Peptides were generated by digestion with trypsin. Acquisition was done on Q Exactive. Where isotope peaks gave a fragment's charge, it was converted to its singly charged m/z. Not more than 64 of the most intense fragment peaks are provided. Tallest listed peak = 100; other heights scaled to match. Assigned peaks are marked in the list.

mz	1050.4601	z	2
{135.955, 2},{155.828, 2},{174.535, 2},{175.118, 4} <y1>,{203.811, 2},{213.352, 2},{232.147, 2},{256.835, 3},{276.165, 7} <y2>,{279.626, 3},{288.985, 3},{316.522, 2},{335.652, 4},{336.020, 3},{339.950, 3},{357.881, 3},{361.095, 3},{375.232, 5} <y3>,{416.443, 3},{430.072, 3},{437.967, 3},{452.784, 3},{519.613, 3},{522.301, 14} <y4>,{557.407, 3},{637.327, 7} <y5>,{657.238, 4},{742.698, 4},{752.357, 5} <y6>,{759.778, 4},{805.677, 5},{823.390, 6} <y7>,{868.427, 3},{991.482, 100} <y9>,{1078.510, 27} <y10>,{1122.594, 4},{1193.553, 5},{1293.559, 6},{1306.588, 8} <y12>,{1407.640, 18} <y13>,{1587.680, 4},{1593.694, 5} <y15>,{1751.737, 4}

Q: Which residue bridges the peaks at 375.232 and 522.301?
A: The difference is 147.069, which corresponds to phenylalanine (F), residue mass 147.068.

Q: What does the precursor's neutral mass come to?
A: Applying (m/z − 1.00728) × 2 yields 2098.906 Da.

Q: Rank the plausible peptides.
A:
- TGSSSSGETNNSPAADDFVTR	99%

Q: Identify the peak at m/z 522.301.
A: What appears at m/z 522.301 is y4, namely the last 4 residues (FVTR), charge 1+.

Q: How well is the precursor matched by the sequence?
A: Calculated m/z 1050.4592 implies an error of +0.8 ppm.

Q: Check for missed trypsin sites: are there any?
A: No.

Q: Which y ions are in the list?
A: y1, y2, y3, y4, y5, y6, y7, y9, y10, y12, y13 and y15.